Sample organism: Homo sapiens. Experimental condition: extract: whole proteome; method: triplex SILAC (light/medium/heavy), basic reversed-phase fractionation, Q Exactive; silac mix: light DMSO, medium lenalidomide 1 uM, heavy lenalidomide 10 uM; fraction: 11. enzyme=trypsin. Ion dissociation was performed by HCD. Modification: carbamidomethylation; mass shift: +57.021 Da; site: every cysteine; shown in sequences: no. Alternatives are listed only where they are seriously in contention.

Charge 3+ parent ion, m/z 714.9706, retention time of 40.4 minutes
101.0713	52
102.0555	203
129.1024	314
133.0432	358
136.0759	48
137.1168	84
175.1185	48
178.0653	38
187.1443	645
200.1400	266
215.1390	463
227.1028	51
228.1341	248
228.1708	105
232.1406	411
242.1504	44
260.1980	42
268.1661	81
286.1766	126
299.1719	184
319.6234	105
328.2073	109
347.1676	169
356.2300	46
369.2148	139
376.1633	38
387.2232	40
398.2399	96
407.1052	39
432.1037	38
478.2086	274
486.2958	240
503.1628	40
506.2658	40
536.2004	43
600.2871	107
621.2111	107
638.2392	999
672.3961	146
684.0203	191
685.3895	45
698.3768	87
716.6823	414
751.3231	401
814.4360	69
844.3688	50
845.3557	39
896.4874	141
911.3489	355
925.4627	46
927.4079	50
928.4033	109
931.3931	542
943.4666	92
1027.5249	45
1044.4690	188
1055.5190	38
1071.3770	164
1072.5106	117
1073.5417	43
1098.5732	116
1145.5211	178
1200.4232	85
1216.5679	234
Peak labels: 101.0713 -> Imm-Q; 102.0555 -> Imm-E; 133.0432 -> Imm-C(cam); 175.1185 -> y1; 228.1708 -> b2; 232.1406 -> y2; 319.6234 -> y5++; 347.1676 -> y3; 356.2300 -> b3; 376.1633 -> y6++; 407.1052 -> int. CMD; 478.2086 -> y4; 503.1628 -> int. DEEE; 536.2004 -> y8++; 621.2111 -> y5-NH3; 638.2392 -> y5; 685.3895 -> b6; 751.3231 -> y6; 814.4360 -> b7; 911.3489 -> y7; 925.4627 -> b8-H2O; 943.4666 -> b8; 1071.3770 -> y8; 1072.5106 -> b9; 1200.4232 -> y9
Plausible peptides:
#1 VKQLTDEEECCICMDGR [99%]
Modified residues: only the fixed ones | Elemental formula: C83H139N25O33S4 | Theoretical neutral mass: 2141.8850 Da | Share of listed intensity explained: 42% | Source protein: RING finger protein 141 (RNF141, Q8WVD5) | Order not shown by the fragments: V1-K2, L4-D6